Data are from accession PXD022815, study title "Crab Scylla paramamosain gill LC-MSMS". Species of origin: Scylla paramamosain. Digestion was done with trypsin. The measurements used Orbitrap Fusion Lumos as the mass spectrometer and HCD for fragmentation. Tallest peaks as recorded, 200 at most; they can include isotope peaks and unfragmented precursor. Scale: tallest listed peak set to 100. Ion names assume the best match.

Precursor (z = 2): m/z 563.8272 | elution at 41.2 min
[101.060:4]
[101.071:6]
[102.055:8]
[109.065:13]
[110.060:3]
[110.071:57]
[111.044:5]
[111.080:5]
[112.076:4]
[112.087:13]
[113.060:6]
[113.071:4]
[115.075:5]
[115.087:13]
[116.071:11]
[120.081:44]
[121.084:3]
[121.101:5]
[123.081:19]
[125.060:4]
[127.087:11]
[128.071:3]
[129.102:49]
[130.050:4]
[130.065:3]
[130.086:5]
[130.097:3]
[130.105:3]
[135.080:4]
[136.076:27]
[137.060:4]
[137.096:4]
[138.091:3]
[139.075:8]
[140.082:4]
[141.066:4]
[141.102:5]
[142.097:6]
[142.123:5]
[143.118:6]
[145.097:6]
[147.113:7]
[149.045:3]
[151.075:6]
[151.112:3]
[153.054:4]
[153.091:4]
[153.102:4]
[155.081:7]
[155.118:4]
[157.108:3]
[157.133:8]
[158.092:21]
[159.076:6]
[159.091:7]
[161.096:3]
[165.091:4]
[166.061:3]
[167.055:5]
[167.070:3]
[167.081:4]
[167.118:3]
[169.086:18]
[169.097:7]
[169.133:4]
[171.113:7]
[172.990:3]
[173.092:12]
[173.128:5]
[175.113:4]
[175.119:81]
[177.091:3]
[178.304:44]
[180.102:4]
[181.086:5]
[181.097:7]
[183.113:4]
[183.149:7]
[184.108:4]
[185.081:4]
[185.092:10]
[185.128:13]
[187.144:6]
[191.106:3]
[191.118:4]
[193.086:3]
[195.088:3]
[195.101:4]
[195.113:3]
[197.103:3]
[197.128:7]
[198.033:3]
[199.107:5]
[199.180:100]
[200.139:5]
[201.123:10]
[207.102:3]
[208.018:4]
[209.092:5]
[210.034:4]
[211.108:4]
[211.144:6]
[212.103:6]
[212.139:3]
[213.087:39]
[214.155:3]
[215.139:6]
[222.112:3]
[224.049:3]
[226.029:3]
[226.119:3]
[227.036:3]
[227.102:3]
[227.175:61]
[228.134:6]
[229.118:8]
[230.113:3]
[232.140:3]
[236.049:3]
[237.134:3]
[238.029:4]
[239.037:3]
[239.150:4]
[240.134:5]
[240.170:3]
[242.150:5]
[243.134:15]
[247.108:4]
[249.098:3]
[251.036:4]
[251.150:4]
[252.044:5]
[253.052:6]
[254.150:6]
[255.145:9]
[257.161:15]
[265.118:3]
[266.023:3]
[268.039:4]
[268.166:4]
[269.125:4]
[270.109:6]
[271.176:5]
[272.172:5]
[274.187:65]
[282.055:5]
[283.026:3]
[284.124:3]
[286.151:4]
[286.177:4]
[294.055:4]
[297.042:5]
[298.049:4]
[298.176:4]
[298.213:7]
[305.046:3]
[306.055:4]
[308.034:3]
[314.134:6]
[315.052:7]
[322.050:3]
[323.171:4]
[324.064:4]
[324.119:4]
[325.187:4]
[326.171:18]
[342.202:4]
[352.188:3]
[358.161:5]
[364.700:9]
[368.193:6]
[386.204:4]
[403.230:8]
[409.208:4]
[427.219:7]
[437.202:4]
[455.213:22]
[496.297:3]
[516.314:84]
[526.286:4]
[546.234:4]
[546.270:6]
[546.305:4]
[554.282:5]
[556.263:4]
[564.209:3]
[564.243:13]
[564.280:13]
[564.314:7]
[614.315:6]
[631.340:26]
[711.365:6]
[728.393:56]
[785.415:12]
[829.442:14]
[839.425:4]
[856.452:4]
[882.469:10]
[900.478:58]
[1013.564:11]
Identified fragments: [(175.119, "y1"), (274.187, "y2"), (403.230, "y3"), (516.314, "y4"), (631.340, "y5"), (728.393, "y6"), (364.700, "y6++"), (829.442, "y7"), (900.478, "y8"), (1013.564, "y9"), (227.175, "b2"), (298.213, "b3"), (157.108, "y1-H2O"), (158.092, "y1-NH3"), (257.161, "y2-NH3"), (386.204, "y3-NH3"), (614.315, "y5-NH3"), (711.365, "y6-NH3"), (882.469, "y8-H2O"), (199.180, "a2"), (145.097, "internal AT-CO"), (155.081, "internal AT-H2O"), (157.133, "internal LA-CO"), (171.113, "internal TP-CO"), (173.092, "internal AT"), (181.097, "internal TP-H2O"), (185.092, "internal PD-CO"), (185.128, "internal LA"), (199.107, "internal TP"), (201.123, "internal DL-CO"), (213.087, "internal PD"), (215.139, "internal LE-CO"), (229.118, "internal DL"), (243.134, "internal LE"), (268.166, "internal LAT-H2O"), (286.177, "internal LAT"), (314.134, "internal TPD"), (326.171, "internal PDL"), (342.202, "internal LEV"), (358.161, "internal DLE"), (427.219, "internal TPDL"), (455.213, "internal PDLE"), (554.282, "internal PDLEV"), (102.055, "imm(E)"), (112.087, "imm(R-NH3)")]
Candidates, best first:
  ILATPDLEVR, probability 99%
PTMs: none
Intensity explained: 49%
Bonds covered: 9 of 9
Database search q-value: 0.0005
Taxon: Scylla paramamosain
Measured neutral mass: 1125.640 Da
Stretches of unproven order: none